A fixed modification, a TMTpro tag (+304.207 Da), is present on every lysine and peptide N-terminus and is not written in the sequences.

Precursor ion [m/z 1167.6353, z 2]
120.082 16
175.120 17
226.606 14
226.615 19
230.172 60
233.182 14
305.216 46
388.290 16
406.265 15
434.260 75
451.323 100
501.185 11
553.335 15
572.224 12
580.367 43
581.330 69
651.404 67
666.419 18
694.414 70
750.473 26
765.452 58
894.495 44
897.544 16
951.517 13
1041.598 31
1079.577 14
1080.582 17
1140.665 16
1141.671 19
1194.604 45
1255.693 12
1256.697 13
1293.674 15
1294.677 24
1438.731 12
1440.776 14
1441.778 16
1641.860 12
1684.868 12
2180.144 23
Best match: EFLAEGQDVGSFVAEK
Reliability: 99%
Not ruled out: nothing close
PTMs: only the fixed ones
Molecular formula: C93[13C]14H166N20[15N]4O33
Theoretical neutral mass: 2333.2400 Da
Intensity explained: 79%
Taxon: Mus musculus
Residues the ladder does not order: G10-S11
Fragment assignments: y1+ 451.323, y2+ 580.367, y3+ 651.404, y4+ 750.473, y5+ 897.544, y7+ 1041.598, y8+ 1140.665, y9+ 1255.693, y11+ 1440.776, b1+ 434.260, b2+ 581.330, b3+ 694.414, b4+ 765.452, b5+ 894.495, b6+ 951.517, b7+ 1079.577, b8+ 1194.604, b9+ 1293.674, a1+ 406.265, a2+ 553.335, a3+ 666.419, immonium F 120.082, tag ion 305.216, b7+ iso1 1080.582, y8+ iso1 1141.671, y9+ iso1 1256.697, y11+ iso1 1441.778

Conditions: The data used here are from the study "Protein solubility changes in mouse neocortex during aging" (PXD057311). The sample analysed here came from Mus musculus. Neocortex tissue fractions run on short gels, in-gel trypsin digestion, TMT 18-plex labelling, pooling, basic pH reverse phase fractionation, nano C18 LC-MS/MS (90 min gradient) in data-dependent HCD mode on an Orbitrap. Conditions of this sample: run type: fraction series; material: neocortex; fraction: basic pH fraction 64. enzyme=trypsin. MS2 spectra: HCD, acquired on Orbitrap Exploris 480.